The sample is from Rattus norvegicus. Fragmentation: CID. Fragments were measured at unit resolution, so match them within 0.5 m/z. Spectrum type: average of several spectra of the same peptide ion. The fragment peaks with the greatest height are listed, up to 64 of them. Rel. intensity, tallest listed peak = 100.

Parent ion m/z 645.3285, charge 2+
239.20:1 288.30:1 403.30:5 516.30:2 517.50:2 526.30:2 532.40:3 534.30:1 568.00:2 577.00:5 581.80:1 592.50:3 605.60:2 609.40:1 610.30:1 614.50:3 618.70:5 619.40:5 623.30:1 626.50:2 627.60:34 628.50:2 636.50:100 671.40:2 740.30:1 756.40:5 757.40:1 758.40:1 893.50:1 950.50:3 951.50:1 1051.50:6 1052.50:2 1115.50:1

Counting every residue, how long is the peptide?
Its length is 11 residues.

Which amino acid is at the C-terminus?
R, that is, arginine.

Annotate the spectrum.
532.40: y4
619.40: y5
756.40: y6
1051.50: y9
577.00: y10++
239.20: b2
534.30: b5
516.30: b5-H2O
636.50: precursor-H2O++
757.40: y6 M+1
1052.50: y9 M+1

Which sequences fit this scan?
{"HTTGHHSPLFR": 0.99}

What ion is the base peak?
m/z 636.50 = precursor-H2O++; the whole peptide after loss of water.

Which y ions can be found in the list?
y4, y5, y6, y9 and y10.

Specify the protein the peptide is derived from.
Chitinase-3-like protein 1 (Chi3l1, Q9WTV1), residues 212 to 222.